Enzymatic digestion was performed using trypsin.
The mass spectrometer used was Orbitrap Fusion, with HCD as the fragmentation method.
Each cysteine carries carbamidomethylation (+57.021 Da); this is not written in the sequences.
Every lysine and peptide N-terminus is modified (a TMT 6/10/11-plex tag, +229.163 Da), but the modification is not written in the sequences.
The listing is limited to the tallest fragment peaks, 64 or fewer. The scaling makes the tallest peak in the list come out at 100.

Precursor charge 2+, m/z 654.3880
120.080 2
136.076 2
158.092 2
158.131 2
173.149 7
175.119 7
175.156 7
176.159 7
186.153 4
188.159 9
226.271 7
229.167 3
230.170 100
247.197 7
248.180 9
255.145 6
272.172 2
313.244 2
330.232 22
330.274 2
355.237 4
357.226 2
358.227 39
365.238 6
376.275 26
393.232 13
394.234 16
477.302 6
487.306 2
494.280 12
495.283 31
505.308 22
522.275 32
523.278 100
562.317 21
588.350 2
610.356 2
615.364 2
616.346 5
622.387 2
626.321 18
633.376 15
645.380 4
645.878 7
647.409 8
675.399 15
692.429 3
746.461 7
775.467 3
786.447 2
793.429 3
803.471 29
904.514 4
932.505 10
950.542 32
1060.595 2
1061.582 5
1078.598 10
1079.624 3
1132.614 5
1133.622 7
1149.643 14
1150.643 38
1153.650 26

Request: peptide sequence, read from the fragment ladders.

Charge 2+ and m/z 654.3880 put the neutral mass of the precursor at 1306.761 Da.

Reading from the C-terminal end, the y series starts at water plus a proton (19.018):
y1 376.275: +357.257 = K(+229.16)
y3 633.376: +257.101 = a gap consistent with A + W, or C(+57.02) + P, or E + Q
y4 746.461: +113.085 = L/I
y6 950.542: +204.081 = a gap consistent with F + G
MH+ minus the last y ion: 357.23 = Q with the terminal +229.16

b ions: N-terminus first, starting mass one proton (1.007):
b1 358.227: +357.220 = Q with the terminal +229.16
b3 562.317: +204.090 = a gap consistent with F + G
b4 675.399: +113.082 = L/I
b5 803.471: +128.072 = Q
b6 932.505: +129.034 = E
How far from the last b ion to MH+ minus water? 357.25 = K(+229.16)

Combined: Q<gap 204.090>LQEK. These steps give only the mass of each gap. L stands for leucine or isoleucine, which have the same mass.

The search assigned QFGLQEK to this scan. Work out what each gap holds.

204.090: FG, 204.090 by calculation
Peptide mass: 1306.765 Da (calculated).

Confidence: high, 98%
Fragment matches:
m/z 376.275: y1
m/z 633.376: y3
m/z 746.461: y4
m/z 950.542: y6
m/z 358.227: b1
m/z 562.317: b3
m/z 675.399: b4
m/z 803.471: b5
m/z 932.505: b6
m/z 487.306: y2-H2O
m/z 615.364: y3-H2O
m/z 616.346: y3-NH3
m/z 393.232: y5-H2O^2
m/z 786.447: b5-NH3
m/z 330.232: a1
m/z 477.302: a2
m/z 647.409: a4
m/z 775.467: a5
m/z 645.380: parent-H2O^2
m/z 645.878: parent-NH3^2
m/z 120.080: imm F
m/z 230.170: tag ion